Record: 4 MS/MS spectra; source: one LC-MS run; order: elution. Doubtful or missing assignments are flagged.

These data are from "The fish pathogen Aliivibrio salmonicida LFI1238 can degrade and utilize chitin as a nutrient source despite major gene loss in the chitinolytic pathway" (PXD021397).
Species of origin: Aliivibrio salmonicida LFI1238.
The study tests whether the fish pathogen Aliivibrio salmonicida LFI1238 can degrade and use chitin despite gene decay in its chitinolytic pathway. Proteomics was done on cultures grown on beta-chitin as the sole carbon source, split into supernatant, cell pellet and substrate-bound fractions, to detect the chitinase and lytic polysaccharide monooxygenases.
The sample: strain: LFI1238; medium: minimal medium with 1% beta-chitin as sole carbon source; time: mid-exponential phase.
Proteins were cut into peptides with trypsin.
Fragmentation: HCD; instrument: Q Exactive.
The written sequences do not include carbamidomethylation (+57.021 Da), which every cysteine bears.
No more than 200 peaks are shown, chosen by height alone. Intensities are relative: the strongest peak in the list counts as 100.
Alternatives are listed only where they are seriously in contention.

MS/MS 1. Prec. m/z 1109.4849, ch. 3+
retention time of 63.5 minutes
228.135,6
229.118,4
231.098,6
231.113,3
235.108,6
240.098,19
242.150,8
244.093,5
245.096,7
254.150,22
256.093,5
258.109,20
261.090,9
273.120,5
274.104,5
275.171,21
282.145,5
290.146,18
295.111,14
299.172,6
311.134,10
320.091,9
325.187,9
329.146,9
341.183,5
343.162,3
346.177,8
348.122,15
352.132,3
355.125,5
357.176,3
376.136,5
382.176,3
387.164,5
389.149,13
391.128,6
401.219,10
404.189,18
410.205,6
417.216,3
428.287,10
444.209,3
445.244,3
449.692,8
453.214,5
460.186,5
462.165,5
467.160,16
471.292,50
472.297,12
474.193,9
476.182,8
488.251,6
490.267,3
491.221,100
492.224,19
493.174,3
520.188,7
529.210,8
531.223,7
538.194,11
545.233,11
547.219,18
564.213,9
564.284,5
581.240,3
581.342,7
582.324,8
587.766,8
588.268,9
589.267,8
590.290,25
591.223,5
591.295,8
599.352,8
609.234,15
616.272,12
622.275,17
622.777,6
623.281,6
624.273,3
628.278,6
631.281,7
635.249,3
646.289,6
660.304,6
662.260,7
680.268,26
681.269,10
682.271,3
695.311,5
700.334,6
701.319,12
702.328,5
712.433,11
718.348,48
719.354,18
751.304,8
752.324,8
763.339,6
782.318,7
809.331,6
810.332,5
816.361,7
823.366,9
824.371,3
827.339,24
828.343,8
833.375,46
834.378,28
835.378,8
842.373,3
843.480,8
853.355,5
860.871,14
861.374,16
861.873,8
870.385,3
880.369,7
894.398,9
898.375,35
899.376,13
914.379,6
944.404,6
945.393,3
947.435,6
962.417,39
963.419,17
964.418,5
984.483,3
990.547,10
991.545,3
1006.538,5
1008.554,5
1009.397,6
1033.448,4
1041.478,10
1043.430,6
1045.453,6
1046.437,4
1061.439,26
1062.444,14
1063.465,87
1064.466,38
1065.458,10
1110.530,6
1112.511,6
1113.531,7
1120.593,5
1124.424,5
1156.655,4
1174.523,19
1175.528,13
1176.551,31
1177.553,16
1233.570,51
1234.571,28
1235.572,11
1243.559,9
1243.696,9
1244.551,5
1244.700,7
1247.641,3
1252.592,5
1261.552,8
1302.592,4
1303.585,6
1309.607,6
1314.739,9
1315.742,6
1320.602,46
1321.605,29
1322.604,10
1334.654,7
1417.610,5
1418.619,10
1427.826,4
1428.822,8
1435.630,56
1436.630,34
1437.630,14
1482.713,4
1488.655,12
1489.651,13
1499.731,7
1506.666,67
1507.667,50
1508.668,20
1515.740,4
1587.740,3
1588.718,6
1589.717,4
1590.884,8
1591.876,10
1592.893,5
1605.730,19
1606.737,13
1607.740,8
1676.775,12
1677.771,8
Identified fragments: y2 (290.15); y3 (404.19); y4 (491.22); y5 (590.29); y6 (718.35); y7 (833.38); y8 (962.42); y9 (1063.47); y10 (1176.55); y11 (1233.57); y12 (1320.60); y13 (1435.63); y14 (1506.67); y15 (1605.73); y16 (1676.78); b2 (295.11); b3 (352.13); b4 (467.16); b5 (538.19); b6 (609.23); b7 (680.27); b8 (827.34); b9 (898.38); b10 (1061.44); b11 (1174.52); b12 (1261.55); y2-NH3 (273.12); y3-NH3 (387.16); y4-NH3 (474.19); y6-H2O (700.33); y6-NH3 (701.32); y8-H2O (944.40); y8-NH3 (945.39); y9-H2O (1045.45); y9-NH3 (1046.44); y12-H2O (1302.59); y12-NH3 (1303.59); y13-H2O (1417.61); y14-H2O (1488.66); y14-NH3 (1489.65); y15-NH3 (1588.72); y17-NH3²⁺ (894.40); b2-CH4SO (231.11); b5-H2O (520.19); b6-CH4SO (545.23); b6-H2O (591.22); b7-CH4SO (616.27); b7-H2O (662.26); b8-CH4SO (763.34); b8-H2O (809.33); b9-CH4SO (834.38); b9-H2O (880.37); b10-H2O (1043.43); b11-CH4SO (1110.53); a6 (581.24); a9 (870.39); a10 (1033.45); internal QV (228.14); internal TE (231.10); internal AY (235.11); internal EQ-H2O (240.10); internal AVA (242.15); internal DQ (244.09); internal ADS-H2O (256.09); internal EQ (258.11); internal ME (261.09); internal ADS (274.10); internal QAV (299.17); internal EQA-H2O (311.13); internal M[Oxidation]GD (320.09); internal EQA (329.15); internal DQV (343.16); internal SME (348.12); internal AVAD (357.18); internal FAY (382.18); internal MEQ (389.15); internal M[Oxidation]GDA (391.13); internal AFAY (453.21); internal MEQA (460.19); internal SMEQ (476.18); y4+i (492.22); y5+i (591.30); b7+i (681.27); b7+2i (682.27); y6-NH3+i (702.33); y6+i (719.35); b8-H2O+i (810.33); b8+i (828.34); b9-CH4SO+i (835.38); b9+i (899.38); y8+i (963.42); y8+2i (964.42); b10+i (1062.44); y9+i (1064.47); b11+i (1175.53); y10+i (1177.55); y11+i (1234.57); y11+2i (1235.57); y12+i (1321.61); y12+2i (1322.60); y13-H2O+i (1418.62); y13+i (1436.63); y13+2i (1437.63); y14+i (1507.67); y14+2i (1508.67); y15-NH3+i (1589.72); y15+i (1606.74); y15+2i (1607.74); y16+i (1677.77)
Putative IDs:
1) FM[Oxidation]GDAAAFAYISMEQAVADSGLTEDQVSNDR as its M+1 isotope (leaning)
2) FM[Oxidation]GDAAAFAYISMEQ[Deamidated]AVADSGLTEDQVSNDR (doubtful)
The extra dalton could be deamidation or an isotope peak.

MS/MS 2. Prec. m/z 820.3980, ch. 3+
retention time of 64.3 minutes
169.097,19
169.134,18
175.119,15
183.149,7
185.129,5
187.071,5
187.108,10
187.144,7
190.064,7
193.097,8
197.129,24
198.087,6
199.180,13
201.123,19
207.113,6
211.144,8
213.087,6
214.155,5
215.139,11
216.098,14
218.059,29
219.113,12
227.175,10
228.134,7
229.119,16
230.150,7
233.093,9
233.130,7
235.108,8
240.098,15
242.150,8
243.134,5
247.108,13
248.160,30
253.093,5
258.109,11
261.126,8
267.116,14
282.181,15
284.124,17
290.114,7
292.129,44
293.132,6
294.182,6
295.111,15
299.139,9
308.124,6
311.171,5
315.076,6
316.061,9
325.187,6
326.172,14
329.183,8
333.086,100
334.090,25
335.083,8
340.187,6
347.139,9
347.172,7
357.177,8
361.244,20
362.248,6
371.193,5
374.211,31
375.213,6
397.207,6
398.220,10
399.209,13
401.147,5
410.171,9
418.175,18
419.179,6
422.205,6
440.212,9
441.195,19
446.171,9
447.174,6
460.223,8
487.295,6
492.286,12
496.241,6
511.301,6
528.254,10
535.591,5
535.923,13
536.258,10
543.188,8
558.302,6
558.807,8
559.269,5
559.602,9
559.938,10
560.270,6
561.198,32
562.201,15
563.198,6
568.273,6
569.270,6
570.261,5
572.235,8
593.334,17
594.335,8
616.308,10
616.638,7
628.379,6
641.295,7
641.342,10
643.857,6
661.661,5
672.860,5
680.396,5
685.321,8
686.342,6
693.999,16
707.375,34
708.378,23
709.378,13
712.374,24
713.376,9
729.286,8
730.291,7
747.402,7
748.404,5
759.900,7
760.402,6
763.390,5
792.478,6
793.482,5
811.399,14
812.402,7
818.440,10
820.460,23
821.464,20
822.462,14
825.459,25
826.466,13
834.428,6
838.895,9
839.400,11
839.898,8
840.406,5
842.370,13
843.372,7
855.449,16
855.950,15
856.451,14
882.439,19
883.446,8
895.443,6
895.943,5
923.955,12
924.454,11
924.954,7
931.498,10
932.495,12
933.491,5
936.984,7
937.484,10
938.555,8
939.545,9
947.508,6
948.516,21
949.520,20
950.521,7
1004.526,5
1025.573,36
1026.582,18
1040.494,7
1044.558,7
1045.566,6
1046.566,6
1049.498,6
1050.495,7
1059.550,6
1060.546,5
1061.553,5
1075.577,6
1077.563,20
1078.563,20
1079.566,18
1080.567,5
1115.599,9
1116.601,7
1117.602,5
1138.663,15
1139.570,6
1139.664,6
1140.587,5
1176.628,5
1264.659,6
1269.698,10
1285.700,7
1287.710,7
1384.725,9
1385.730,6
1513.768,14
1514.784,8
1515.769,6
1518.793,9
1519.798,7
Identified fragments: y1 (175.12); y3 (399.21); y4 (528.25); y5 (641.34); y6 (712.37); y7 (825.46); y9 (1025.57); y10 (1138.66); y11 (1269.70); y12 (1384.73); y13 (1513.77); y15²⁺ (855.45); y16²⁺ (936.98); b3 (292.13); b3+i (293.13); y6+i (713.38); y7+i (826.47); y15²⁺+i (855.95); y15²⁺+2i (856.45); y16²⁺+i (937.48); y9+i (1026.58); y10+i (1139.66); y12+i (1385.73); y13+i (1514.78)
Putative IDs:
1) GAYMYYPVEDMLSILALESHR as its M+1 isotope (confident)
Chemical formula: C111H168N26O33S2
Explained intensity: 16%
Cleavages seen: 14 of 20
Stretches of unproven order: G1-Y3, M4-Y5, P7-V8, S13-I14, S19-H20

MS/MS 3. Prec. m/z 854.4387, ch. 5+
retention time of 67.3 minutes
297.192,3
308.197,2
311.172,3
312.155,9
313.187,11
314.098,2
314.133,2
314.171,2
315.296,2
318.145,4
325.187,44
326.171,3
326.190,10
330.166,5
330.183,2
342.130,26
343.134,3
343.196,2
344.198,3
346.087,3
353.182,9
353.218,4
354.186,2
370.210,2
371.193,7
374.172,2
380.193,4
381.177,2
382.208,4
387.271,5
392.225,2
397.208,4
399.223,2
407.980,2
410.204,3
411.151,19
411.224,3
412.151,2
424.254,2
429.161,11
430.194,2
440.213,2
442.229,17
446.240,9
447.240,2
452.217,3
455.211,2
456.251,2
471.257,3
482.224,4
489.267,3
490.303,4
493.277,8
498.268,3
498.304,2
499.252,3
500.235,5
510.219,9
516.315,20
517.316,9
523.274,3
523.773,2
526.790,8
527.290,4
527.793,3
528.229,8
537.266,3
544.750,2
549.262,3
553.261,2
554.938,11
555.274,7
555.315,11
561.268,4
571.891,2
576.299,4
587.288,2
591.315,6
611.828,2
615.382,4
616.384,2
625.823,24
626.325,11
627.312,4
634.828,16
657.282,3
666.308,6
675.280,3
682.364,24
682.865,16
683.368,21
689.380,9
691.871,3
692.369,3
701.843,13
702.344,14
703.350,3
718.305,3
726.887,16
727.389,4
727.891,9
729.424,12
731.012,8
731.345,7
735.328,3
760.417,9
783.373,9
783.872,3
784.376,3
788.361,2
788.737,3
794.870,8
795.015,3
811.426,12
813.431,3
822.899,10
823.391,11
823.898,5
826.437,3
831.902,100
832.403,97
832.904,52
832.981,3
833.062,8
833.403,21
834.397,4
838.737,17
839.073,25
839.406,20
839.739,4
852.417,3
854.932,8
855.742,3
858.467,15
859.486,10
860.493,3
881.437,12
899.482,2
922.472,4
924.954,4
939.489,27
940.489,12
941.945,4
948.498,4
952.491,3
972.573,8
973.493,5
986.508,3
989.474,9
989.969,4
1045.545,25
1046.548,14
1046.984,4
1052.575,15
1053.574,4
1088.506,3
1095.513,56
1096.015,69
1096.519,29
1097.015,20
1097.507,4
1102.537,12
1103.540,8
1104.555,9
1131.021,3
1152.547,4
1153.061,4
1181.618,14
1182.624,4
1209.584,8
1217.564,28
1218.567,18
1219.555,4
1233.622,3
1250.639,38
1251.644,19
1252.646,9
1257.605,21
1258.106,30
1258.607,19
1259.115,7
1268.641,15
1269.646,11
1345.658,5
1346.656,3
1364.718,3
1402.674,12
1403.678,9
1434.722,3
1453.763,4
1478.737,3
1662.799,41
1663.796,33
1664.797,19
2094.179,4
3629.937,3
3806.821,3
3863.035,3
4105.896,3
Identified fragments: y3 (387.27); y4 (516.32); y5 (615.38); y5²⁺ (308.20); y6 (729.42); y7 (858.47); y8 (973.49); y9 (1102.54); y10 (1217.56); y11 (1345.66); y12 (1402.67); y12²⁺ (701.84); y13²⁺ (783.37); y14 (1662.80); y14²⁺ (831.90); y14³⁺ (554.94); y15²⁺ (881.44); y16²⁺ (924.95); y17²⁺ (989.47); y18²⁺ (1046.98); y19²⁺ (1095.51); y22²⁺ (1257.61); y22³⁺ (838.74); b4 (313.19); b5 (442.23); b6 (555.32); b8 (811.43); b9 (939.49); b10 (1052.58); b11 (1181.62); b12 (1268.64); y4-H2O (498.30); y14-H2O²⁺ (822.90); y14-NH3²⁺ (823.39); b12-H2O (1250.64); internal VPN (311.17); internal IES-H2O (312.16); internal LAE (314.17); internal PYG (318.15); internal PNL (325.19); internal LPD (326.17); internal IES (330.17); internal PDE (342.13); internal ELQ-H2O (353.18); internal LQQ (370.21); internal ELQ (371.19); internal VPNL (424.25); internal PDES (429.16); internal GKDE (430.19); internal NLPD (440.21); internal PYGK (446.24); internal LPDE (455.21); internal LQQQ (498.27); internal ELQQ (499.25); internal PDESV (528.23); internal PNLPD (537.27); internal PYGKD (561.27); internal PNLPDE (666.31); internal PNL+i (326.19); internal PDE+i (343.13); internal ELQ-H2O+i (354.19); internal PYGK+i (447.24); y4+i (517.32); y14³⁺+i (555.27); y5+i (616.38); y12²⁺+i (702.34); y13²⁺+i (783.87); y13²⁺+2i (784.38); y14-NH3²⁺+i (823.90); y14²⁺+i (832.40); y14²⁺+2i (832.90); y14²⁺+3i (833.40); y22³⁺+i (839.07); y22³⁺+2i (839.41); y22³⁺+3i (839.74); b9+i (940.49); y17²⁺+i (989.97); b10+i (1053.57); y19²⁺+i (1096.02); y19²⁺+2i (1096.52); y19²⁺+3i (1097.02); y9+i (1103.54); b11+i (1182.62); y10+i (1218.57); b12-H2O+i (1251.64); b12-H2O+2i (1252.65); y22²⁺+i (1258.11); y22²⁺+2i (1258.61); y22²⁺+3i (1259.12); b12+i (1269.65); y11+i (1346.66); y12+i (1403.68); y14+i (1663.80); y14+2i (1664.80)
Putative IDs:
1) AGLAELQQQIESIALSVPNLPDESVPYGKDEDENVEVLR as its M+3 isotope (confident)
Chemical formula: C185H298N48O67
Explained intensity: 71%
Cleavages seen: 26 of 38
Stretches of unproven order: A1-A4, I13-V17, P18-L20, V37-R39

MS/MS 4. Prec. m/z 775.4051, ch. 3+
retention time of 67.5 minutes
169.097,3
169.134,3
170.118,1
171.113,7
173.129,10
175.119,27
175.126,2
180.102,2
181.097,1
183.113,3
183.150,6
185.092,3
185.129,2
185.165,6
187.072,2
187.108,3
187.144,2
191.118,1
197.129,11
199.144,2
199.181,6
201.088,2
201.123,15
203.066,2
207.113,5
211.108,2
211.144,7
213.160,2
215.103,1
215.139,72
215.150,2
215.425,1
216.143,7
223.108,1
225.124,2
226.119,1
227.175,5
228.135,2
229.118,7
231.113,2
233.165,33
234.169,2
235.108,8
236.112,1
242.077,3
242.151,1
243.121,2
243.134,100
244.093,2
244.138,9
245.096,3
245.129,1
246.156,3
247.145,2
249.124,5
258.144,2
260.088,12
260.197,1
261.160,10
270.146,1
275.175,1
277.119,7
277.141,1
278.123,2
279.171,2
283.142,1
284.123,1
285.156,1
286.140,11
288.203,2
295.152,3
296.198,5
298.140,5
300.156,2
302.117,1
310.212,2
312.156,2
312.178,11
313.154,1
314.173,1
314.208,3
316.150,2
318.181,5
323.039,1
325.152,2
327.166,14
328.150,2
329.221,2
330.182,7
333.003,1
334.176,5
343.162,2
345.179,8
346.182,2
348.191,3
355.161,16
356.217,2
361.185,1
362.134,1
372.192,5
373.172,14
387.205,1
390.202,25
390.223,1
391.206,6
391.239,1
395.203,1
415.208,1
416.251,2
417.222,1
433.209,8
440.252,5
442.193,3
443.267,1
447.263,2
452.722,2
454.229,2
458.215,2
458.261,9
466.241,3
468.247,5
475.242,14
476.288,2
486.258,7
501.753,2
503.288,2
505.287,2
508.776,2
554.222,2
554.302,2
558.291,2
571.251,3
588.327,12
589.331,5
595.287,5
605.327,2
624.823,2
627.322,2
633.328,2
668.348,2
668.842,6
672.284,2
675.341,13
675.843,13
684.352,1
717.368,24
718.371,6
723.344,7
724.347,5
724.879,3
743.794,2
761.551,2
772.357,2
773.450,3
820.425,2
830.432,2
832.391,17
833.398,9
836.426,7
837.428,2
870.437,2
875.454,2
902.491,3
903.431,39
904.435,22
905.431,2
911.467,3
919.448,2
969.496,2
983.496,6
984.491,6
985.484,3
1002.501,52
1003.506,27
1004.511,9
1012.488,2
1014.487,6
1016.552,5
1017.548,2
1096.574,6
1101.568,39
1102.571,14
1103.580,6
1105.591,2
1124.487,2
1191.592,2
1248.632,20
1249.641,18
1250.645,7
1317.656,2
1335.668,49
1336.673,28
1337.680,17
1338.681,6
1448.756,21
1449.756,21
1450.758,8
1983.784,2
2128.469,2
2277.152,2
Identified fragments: y1 (175.12); y2 (312.18); y3 (475.24); y4 (588.33); y5 (717.37); y6 (832.39); y7 (903.43); y8 (1002.50); y8²⁺ (501.75); y9 (1101.57); y10 (1248.63); y10²⁺ (624.82); y11 (1335.67); y12 (1448.76); y12²⁺ (724.88); b2 (243.13); b3 (390.20); b4 (503.29); b6 (675.34); b8 (875.45); y2-NH3 (295.15); y3-NH3 (458.22); y8-H2O (984.49); y11-H2O (1317.66); b2-H2O (225.12); b3-H2O (372.19); a2 (215.14); internal LG (171.11); internal SI-CO (173.13); internal SI-H2O (183.11); internal AD (187.07); internal VV (199.14); internal IL-CO (199.18); internal SI (201.12); internal DS (203.07); internal SF-CO (207.11); internal IL (227.18); internal FL-CO (233.17); internal SF (235.11); internal GDS-H2O (242.08); internal FV (247.15); internal EF-CO (249.12); internal GDS (260.09); internal FL (261.16); internal EF (277.12); internal LGD (286.14); internal SIL-H2O (296.20); internal DSI-H2O (298.14); internal SIL (314.21); internal DSI (316.15); internal FLG (318.18); internal LSF-H2O (330.18); internal SFV (334.18); internal LSF (348.19); internal LGDS (373.17); internal FLGD (433.21); internal LSFV (447.26); a2+i (216.14); internal FL-CO+i (234.17); internal SF+i (236.11); b2+i (244.14); internal EF+i (278.12); b3+i (391.21); y4+i (589.33); y5+i (718.37); y6+i (833.40); y7+i (904.44); y7+2i (905.43); y8+i (1003.51); y8+2i (1004.51); y9+i (1102.57); y9+2i (1103.58); y10+i (1249.64); y10+2i (1250.65); y11+i (1336.67); y11+2i (1337.68); y11+3i (1338.68); y12+i (1449.76); y12+2i (1450.76)
Putative IDs:
1) LEFLGDSILSFVVADELYHR as its M+1 isotope (confident)
Chemical formula: C108H163N25O32
Explained intensity: 74%
Cleavages seen: 16 of 19
Stretches of unproven order: L1-E2, G5-D6, S7-I8